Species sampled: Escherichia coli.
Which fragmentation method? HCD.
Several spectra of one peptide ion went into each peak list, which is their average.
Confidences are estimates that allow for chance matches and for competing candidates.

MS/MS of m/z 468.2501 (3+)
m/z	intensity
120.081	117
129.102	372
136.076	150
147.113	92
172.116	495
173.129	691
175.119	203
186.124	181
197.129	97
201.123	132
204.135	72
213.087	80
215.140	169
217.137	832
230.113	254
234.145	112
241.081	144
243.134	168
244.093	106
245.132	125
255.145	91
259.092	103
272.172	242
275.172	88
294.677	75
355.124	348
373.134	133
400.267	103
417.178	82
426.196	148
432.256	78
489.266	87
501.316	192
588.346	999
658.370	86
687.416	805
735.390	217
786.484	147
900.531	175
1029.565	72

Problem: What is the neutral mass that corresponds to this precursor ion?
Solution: Applying (m/z − 1.00728) × 3 yields 1401.728 Da.

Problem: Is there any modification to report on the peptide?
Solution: Negative.

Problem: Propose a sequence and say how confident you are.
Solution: MLEENVVSTKPR - firm, 99%

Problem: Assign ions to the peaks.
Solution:
588.346 y5
217.137 a2
687.416 y6
355.124 int(EEN-H2O)
272.172 y2
175.119 y1
501.316 y4
900.531 y8
215.140 int(LE-CO)
243.134 int(LE)
786.484 y7
241.081 int(EE-H2O)
373.134 int(EEN)
245.132 b2
244.093 int(EN)
259.092 int(EE)
400.267 y3
255.145 y2-NH3
294.677 y5^2
1029.565 y9